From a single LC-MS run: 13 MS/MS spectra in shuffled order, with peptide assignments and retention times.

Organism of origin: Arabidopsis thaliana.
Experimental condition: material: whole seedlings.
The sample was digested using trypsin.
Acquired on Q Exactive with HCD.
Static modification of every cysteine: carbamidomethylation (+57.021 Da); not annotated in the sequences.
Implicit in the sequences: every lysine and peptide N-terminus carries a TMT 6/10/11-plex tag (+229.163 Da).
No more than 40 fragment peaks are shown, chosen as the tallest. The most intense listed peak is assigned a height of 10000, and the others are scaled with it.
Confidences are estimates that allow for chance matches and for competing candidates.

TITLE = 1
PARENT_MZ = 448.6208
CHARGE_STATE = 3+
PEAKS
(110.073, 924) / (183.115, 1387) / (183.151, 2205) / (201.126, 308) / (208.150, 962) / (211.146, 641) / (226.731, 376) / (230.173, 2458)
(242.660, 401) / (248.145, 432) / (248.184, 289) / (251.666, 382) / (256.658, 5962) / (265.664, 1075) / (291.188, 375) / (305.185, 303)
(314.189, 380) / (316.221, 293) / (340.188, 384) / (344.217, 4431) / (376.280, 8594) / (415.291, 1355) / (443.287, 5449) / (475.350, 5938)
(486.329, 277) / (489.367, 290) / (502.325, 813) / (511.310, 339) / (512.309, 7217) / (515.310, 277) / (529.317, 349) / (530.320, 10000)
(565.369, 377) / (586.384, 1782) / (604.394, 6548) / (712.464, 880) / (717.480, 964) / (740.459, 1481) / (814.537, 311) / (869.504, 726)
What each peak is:
376.280 → y1+ +K
475.350 → y2+ +V
604.394 → y3+ +E
717.480 → y4+ +I
814.537 → y5+ +P
344.217 → b1+ +N
443.287 → b2+ +V
530.320 → b3+ +S
740.459 → b5+ +PI
869.504 → b6+ +E
586.384 → y3-H2O+
512.309 → b3-H2O+
316.221 → a1+
415.291 → a2+
502.325 → a3+
712.464 → a5+
183.151 → PI-CO internal
211.146 → PI internal
340.188 → PIE internal
230.173 → whole tag
Interpretation: NVSPIEVK
Reliability: near certain, 99%
Eluted at 20.4 min

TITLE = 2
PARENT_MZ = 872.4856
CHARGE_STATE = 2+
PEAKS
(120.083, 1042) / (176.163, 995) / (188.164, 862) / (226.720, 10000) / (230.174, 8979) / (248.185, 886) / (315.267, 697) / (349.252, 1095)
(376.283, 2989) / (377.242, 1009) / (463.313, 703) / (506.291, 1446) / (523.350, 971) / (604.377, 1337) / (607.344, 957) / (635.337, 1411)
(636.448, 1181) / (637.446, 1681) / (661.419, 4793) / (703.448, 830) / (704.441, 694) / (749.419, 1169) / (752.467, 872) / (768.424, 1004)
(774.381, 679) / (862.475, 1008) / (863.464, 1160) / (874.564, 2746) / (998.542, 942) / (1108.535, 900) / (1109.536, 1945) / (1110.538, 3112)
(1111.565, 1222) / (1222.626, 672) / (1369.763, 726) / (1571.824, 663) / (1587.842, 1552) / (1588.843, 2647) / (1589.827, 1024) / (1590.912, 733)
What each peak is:
376.283 → y1+ +K
523.350 → y2+ +F
636.448 → y3+ +L
377.242 → b1+ +F
506.291 → b2+ +E
635.337 → b3+ +E
862.475 → b5+ +LN
1108.535 → b7+ +MD
349.252 → a1+
607.344 → a3+
863.464 → precursor-H2O++
120.083 → F immonium
230.174 → whole tag
Interpretation: FEELNMDLFK
Reliability: near certain, 99%
Eluted at 45.2 min

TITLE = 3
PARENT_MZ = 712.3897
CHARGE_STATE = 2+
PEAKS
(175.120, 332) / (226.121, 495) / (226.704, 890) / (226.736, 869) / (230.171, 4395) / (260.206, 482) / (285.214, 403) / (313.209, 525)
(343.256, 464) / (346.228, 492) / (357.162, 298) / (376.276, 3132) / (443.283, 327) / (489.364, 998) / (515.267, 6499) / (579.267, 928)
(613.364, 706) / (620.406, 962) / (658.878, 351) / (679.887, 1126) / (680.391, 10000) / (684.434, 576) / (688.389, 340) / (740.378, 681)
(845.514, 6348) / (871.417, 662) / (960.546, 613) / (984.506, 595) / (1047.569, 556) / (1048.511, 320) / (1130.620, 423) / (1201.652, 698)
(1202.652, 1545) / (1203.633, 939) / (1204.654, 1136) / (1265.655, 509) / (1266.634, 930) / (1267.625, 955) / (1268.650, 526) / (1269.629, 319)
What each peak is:
376.276 → y1+ +K
489.364 → y2+ +I
620.406 → y3+ +M
845.514 → y5+ +PQ
960.546 → y6+ +D
1047.569 → y7+ +S
579.267 → b3+ +M(+15.99)SD
1048.511 → b7+
515.267 → b3-CH4SO+
740.378 → b5-CH4SO+
871.417 → b6-CH4SO+
984.506 → b7-CH4SO+
680.391 → precursor-CH4SO++
357.162 → PQM internal
230.171 → whole tag
Interpretation: M(+15.99)SDPQMIK
Reliability: very likely, 90%
Eluted at 12.7 min

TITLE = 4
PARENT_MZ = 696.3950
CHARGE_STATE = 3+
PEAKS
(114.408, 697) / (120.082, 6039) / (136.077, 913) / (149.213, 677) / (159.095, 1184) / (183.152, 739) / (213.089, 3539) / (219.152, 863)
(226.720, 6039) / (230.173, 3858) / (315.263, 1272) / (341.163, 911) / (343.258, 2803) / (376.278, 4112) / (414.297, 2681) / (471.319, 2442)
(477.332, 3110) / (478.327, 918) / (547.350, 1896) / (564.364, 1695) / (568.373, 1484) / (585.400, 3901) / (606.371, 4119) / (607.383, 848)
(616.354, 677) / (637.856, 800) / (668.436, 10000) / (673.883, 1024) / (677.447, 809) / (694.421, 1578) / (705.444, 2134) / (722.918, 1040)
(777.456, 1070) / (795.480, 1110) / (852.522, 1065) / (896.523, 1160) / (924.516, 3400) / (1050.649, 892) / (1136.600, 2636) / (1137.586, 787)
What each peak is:
376.278 → y1+ +K
477.332 → y2+ +T
606.371 → y3+ +E
705.444 → y4+ +V
852.522 → y5+ +F
547.350 → b3+ +FGL
694.421 → b4+ +F
795.480 → b5+ +T
924.516 → b6+ +E
1136.600 → b8+ +PD
637.856 → y9-H2O++
777.456 → b5-H2O+
896.523 → a6+
120.082 → F immonium
230.173 → whole tag
607.383 → y3+ M+1
1137.586 → b8+ M+1
Interpretation: FGLFTEPDVFVETK
Reliability: near certain, 99%
Eluted at 49.6 min

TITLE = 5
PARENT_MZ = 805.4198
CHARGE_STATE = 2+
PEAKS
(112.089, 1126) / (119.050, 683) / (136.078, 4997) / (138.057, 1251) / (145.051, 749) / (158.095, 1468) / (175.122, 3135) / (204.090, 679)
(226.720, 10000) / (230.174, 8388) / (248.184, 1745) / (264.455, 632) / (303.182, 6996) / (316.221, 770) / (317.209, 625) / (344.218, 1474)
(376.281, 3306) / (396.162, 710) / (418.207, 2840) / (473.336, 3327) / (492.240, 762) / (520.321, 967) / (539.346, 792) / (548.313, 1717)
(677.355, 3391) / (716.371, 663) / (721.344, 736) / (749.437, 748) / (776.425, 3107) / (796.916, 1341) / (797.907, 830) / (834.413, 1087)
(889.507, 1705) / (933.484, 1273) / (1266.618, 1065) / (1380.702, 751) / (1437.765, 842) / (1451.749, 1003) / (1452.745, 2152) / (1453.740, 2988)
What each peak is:
175.122 → y1+ +R
303.182 → y3+ +AG
418.207 → y4+ +D
834.413 → y8+
933.484 → y9+ +V
1266.618 → y12+ +GFE
344.218 → b1+ +N
548.313 → b3+ +GF
677.355 → b4+ +E
776.425 → b5+ +V
889.507 → b6+ +I
158.095 → y1-NH3+
316.221 → a1+
520.321 → a3+
796.916 → precursor-NH3++
112.089 → R-NH3 immonium
230.174 → whole tag
Interpretation: NGFEVITSDDAGR
Reliability: near certain, 99%
Eluted at 20.3 min

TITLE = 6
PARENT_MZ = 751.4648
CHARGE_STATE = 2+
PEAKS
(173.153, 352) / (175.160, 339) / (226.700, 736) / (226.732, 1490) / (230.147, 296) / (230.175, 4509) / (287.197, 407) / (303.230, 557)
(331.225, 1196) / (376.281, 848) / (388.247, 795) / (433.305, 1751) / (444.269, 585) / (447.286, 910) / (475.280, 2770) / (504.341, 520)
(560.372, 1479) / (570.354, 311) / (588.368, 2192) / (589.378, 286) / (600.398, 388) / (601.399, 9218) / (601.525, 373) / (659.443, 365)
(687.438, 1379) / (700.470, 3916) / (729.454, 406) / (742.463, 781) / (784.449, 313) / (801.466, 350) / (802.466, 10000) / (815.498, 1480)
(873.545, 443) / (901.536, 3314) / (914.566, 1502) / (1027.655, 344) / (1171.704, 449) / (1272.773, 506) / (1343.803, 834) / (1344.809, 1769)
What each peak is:
376.281 → y1+ +K
433.305 → y2+ +G
504.341 → y3+ +A
601.399 → y4+ +P
700.470 → y5+ +V
815.498 → y6+ +D
914.566 → y7+ +V
1027.655 → y8+ +I
1171.704 → y10+ +GS
331.225 → b1+ +T
388.247 → b2+ +G
475.280 → b3+ +S
588.368 → b4+ +I
687.438 → b5+ +V
802.466 → b6+ +D
901.536 → b7+ +V
570.354 → b4-H2O+
784.449 → b6-H2O+
303.230 → a1+
447.286 → a3+
560.372 → a4+
659.443 → a5+
873.545 → a7+
742.463 → precursor-H2O++
230.175 → whole tag
589.378 → b4+ M+1
Interpretation: TGSIVDVPAGK
Reliability: near certain, 99%
Eluted at 21.8 min

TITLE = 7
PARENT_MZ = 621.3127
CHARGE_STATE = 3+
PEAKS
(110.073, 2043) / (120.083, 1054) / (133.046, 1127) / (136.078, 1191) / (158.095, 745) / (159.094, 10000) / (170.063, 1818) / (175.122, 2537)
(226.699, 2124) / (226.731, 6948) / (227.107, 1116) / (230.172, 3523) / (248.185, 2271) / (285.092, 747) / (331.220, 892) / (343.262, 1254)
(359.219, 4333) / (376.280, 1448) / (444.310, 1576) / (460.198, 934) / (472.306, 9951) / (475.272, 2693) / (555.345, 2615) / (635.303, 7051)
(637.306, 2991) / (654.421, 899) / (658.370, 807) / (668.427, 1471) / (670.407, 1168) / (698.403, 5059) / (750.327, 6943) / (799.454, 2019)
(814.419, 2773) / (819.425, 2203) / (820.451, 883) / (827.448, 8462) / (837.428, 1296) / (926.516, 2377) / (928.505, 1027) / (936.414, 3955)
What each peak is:
175.122 → y1+ +R
475.272 → y5+
635.303 → y6+ +C
750.327 → y7+ +D
936.414 → y8+ +W
359.219 → b1+ +E
472.306 → b2+ +I
698.403 → b4+ +PE
827.448 → b5+ +E
926.516 → b6+ +V
158.095 → y1-NH3+
460.198 → y8-NH3++
444.310 → a2+
670.407 → a4+
799.454 → a5+
227.107 → PE internal
133.046 → C(cam) immonium
159.094 → W immonium
230.172 → whole tag
Interpretation: EIPEEVWDCGSGVR
Reliability: near certain, 99%
Eluted at 27.7 min

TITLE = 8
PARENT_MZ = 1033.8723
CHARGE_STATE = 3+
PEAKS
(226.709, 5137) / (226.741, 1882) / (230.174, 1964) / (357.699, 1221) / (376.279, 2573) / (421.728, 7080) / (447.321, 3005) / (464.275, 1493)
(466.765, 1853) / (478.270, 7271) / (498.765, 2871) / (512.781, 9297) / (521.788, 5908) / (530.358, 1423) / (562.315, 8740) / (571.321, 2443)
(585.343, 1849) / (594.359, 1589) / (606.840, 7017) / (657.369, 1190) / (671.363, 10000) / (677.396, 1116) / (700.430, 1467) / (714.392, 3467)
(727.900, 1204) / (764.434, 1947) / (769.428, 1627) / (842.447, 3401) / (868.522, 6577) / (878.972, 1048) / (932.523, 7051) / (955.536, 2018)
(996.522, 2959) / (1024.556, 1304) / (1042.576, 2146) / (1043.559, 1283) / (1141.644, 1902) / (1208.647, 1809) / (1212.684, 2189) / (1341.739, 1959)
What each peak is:
376.279 → y1+ +K
447.321 → y2+ +A
594.359 → y3+ +M(+15.99)
996.522 → y7+
498.765 → y7++
585.343 → b3+ +AFH
714.392 → b4+ +E
357.699 → b4++
842.447 → b5+ +Q
421.728 → b5++
955.536 → b6+ +L
478.270 → b6++
1042.576 → b7+ +S
521.788 → b7++
1141.644 → b8+ +V
571.321 → b8++
1212.684 → b9+ +A
606.840 → b9++
1341.739 → b10+ +E
671.363 → b10++
727.900 → b11++ +I
878.972 → b14++ +TNS
530.358 → y3-CH4SO+
677.396 → y4-CH4SO+
764.434 → y5-CH4SO+
932.523 → y7-CH4SO+
466.765 → y7-CH4SO++
1208.647 → y9-CH4SO+
1024.556 → b7-H2O+
512.781 → b7-H2O++
562.315 → b8-H2O++
769.428 → b12-H2O++
1043.559 → b17-H2O++
230.174 → whole tag
Interpretation: AFHEQLSVAEITNSAFEPASM(+15.99)M(+15.99)AK
Reliability: near certain, 99%
Eluted at 33.6 min

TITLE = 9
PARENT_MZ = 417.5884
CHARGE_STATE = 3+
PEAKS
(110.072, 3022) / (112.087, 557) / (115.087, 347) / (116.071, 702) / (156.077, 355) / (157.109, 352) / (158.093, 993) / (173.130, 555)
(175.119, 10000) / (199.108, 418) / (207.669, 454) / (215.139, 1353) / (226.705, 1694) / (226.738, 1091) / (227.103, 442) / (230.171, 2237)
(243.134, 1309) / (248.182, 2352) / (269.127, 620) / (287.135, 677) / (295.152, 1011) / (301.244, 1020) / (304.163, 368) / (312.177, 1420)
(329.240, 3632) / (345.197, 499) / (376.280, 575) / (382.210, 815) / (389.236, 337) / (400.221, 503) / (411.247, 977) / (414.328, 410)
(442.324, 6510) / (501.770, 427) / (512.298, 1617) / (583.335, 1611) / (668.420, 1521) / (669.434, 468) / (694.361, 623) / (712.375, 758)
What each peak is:
175.119 → y1+ +R
312.177 → y2+ +H
411.247 → y3+ +V
512.298 → y4+ +T
583.335 → y5+ +A
712.375 → y6+ +E
329.240 → b1+ +V
442.324 → b2+ +I
668.420 → b4+ +PE
157.109 → y1-H2O+
158.093 → y1-NH3+
295.152 → y2-NH3+
694.361 → y6-H2O+
301.244 → a1+
414.328 → a2+
199.108 → PE-CO internal
227.103 → PE internal
110.072 → H immonium
112.087 → R-NH3 immonium
230.171 → whole tag
669.434 → b4+ M+1
Interpretation: VIPEATVHR
Reliability: near certain, 99%
Eluted at 11.3 min

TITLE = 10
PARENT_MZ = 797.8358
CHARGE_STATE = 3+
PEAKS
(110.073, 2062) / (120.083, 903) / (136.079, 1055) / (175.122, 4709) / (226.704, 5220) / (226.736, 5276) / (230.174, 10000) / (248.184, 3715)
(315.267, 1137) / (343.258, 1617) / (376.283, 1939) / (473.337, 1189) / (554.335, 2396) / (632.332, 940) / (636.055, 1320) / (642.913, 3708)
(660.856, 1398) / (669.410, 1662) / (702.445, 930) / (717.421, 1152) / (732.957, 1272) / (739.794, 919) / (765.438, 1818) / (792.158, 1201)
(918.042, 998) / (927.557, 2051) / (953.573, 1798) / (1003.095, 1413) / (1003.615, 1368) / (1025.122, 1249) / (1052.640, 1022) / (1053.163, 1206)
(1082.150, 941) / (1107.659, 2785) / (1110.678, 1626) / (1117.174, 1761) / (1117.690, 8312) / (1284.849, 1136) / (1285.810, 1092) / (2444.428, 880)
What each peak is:
175.122 → y1+ +R
717.421 → y6+
927.557 → y8+ +PL
642.913 → y9++ +K
1025.122 → y13++
343.258 → b1+ +L
1107.659 → b5+
554.335 → b5++
732.957 → b6++ +K
918.042 → b9++ +PLC
953.573 → b10++ +A
1003.095 → b11++ +V
1052.640 → b12++ +V
315.267 → a1+
792.158 → precursor-NH3+++
136.079 → Y immonium
230.174 → whole tag
Interpretation: LYKEDKPLCAVVIR
Reliability: near certain, 99%
Eluted at 26.7 min

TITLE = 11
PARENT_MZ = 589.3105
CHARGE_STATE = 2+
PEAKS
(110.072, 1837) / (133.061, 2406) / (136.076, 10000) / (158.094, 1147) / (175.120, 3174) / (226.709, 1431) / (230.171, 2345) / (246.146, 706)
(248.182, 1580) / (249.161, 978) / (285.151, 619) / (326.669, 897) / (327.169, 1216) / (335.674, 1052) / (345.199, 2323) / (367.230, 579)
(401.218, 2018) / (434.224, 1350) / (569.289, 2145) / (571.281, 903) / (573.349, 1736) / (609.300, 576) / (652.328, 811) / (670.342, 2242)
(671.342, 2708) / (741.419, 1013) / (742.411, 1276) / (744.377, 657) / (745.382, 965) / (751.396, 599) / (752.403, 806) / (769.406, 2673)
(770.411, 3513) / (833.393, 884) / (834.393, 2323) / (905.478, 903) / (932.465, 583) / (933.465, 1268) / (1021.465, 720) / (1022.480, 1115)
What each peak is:
133.061 → y1+ +N
246.146 → y2+ +I
367.230 → b1+ +H
569.289 → b3+ +SD
670.342 → b4+ +T
335.674 → b4++
769.406 → b5+ +V
932.465 → b6+ +Y
652.328 → b4-H2O+
326.669 → b4-H2O++
751.396 → b5-H2O+
741.419 → a5+
110.072 → H immonium
136.076 → Y immonium
230.171 → whole tag
Interpretation: HSDTVYIN
Reliability: near certain, 99%
Eluted at 9.3 min

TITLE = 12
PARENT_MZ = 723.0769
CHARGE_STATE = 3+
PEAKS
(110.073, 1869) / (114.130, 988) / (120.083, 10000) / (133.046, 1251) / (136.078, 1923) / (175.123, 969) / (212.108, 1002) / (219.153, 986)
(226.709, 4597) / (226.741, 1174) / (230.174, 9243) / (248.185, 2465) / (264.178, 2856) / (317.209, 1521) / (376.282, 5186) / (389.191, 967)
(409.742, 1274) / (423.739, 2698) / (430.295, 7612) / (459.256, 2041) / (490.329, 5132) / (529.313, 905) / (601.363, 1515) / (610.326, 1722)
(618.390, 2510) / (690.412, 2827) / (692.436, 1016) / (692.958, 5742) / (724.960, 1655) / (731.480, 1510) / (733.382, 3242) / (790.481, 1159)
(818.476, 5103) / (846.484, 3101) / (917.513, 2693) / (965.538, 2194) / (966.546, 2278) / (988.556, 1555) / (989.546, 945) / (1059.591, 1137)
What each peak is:
376.282 → y1+ +K
490.329 → y2+ +N
618.390 → y3+ +Q
731.480 → y4+ +L
846.484 → y5+ +D
317.209 → b1+ +S
430.295 → b2+ +I
690.412 → b4+ +PY
818.476 → b5+ +Q
965.538 → b6+ +F
601.363 → y3-NH3+
917.513 → y13-NH3++
790.481 → a5+
389.191 → PYQ internal
120.083 → F immonium
136.078 → Y immonium
230.174 → whole tag
966.546 → b6+ M+1
Interpretation: SIPYQFVQEDLQNK
Reliability: near certain, 99%
Eluted at 35.5 min

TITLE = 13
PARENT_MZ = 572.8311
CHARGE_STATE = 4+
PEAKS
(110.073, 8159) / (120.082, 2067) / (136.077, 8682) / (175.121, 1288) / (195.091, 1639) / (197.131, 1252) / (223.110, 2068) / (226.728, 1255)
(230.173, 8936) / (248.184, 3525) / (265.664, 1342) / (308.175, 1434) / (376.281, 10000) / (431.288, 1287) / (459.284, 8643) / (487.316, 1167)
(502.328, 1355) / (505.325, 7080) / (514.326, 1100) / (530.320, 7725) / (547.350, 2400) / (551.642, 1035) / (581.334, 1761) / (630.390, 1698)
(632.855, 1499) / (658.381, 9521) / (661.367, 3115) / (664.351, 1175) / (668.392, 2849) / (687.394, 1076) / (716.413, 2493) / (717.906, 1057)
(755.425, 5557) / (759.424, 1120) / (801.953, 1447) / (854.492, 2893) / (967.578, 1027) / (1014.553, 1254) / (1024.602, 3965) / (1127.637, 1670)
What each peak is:
376.281 → y1+ +K
505.325 → y2+ +E
668.392 → y3+ +Y
755.425 → y4+ +S
854.492 → y5+ +V
967.578 → y6+ +L
1024.602 → y7+ +G
581.334 → y8++ +H
759.424 → y12++
459.284 → b3+ +TGA
530.320 → b4+ +A
658.381 → b5+ +Q
1014.553 → b9+
1127.637 → b10+ +I
632.855 → b11++ +H
661.367 → b12++ +G
717.906 → b13++ +L
487.316 → y2-H2O+
801.953 → b15-H2O++
431.288 → a3+
502.328 → a4+
630.390 → a5+
195.091 → HG internal
308.175 → GIH internal
110.073 → H immonium
136.077 → Y immonium
230.173 → whole tag
Interpretation: TGAAQIEGGIHGLVSYEK
Reliability: near certain, 99%
Eluted at 27.7 min